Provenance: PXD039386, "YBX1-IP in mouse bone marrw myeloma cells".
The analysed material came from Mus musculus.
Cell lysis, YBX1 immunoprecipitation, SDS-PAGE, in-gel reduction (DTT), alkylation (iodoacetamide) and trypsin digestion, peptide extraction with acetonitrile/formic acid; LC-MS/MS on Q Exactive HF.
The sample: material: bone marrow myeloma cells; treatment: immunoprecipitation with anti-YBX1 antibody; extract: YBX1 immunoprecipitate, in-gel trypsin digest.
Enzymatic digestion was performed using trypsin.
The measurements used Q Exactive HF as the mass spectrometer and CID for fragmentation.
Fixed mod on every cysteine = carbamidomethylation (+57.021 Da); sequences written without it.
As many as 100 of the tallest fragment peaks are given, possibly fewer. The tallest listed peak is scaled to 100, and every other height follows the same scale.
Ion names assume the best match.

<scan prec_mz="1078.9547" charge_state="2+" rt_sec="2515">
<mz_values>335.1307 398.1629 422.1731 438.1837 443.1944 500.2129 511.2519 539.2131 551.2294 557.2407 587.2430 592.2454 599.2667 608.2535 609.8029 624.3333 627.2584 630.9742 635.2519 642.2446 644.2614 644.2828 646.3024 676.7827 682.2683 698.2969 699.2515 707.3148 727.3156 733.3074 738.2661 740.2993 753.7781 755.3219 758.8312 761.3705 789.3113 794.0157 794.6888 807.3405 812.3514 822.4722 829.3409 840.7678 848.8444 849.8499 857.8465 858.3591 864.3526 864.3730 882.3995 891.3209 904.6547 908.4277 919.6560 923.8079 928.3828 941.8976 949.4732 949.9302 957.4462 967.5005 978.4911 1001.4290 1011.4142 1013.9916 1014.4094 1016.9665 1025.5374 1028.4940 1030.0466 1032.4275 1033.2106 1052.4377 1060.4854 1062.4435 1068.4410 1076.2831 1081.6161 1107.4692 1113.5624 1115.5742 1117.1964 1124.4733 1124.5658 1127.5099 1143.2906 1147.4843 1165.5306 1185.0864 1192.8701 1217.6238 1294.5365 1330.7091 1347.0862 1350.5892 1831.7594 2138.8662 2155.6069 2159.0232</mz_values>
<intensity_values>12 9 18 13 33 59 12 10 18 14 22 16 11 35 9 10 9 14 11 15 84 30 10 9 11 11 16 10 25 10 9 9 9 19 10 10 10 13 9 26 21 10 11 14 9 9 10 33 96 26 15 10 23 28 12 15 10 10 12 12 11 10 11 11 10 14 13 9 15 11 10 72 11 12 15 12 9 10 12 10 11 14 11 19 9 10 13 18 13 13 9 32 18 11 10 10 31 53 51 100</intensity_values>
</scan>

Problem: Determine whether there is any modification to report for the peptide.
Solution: No, none to report.

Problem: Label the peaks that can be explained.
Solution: 443.1944 (y4) | 500.2129 (y5) | 587.2430 (y6) | 644.2614 (y7) | 807.3405 (y8) | 864.3526 (y9) | 1011.4142 (y10) | 1068.4410 (y11) | 551.2294 (b5) | 608.2535 (b6) | 755.3219 (b7) | 812.3514 (b8) | 1032.4275 (b10) | 789.3113 (y8-H2O) | 1107.4692 (y12-H2O) | 1014.4094 (b10-H2O)

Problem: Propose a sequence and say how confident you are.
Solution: LGYGCGFGGYGGFGYGSGYGGF (prob. 99%)

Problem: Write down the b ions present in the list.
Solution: b5, b6, b7, b8 and b10.

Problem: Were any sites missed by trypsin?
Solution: There are none.